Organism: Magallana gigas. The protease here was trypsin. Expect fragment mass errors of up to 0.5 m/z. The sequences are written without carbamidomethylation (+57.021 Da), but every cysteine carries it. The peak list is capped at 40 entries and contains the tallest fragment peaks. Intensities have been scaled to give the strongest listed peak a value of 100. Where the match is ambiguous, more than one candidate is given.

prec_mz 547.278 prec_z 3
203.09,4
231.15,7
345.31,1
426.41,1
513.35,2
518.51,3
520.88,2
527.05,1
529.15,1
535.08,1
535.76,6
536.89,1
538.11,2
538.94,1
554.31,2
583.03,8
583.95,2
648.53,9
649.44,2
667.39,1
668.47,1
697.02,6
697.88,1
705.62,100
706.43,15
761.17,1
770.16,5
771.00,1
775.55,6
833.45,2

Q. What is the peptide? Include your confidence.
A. TENMEALAILNQHR [0.99]

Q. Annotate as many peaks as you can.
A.
ion	m/z
a2	203.09
b2	231.15
y9^2+	518.51
y10^2+	583.03
y11^2+	648.53
y12^2+	705.62
y13^2+	770.16

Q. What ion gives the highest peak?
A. m/z 705.62 = y12^2+; the last 12 residues (NMEALAILNQHR), charge 2+.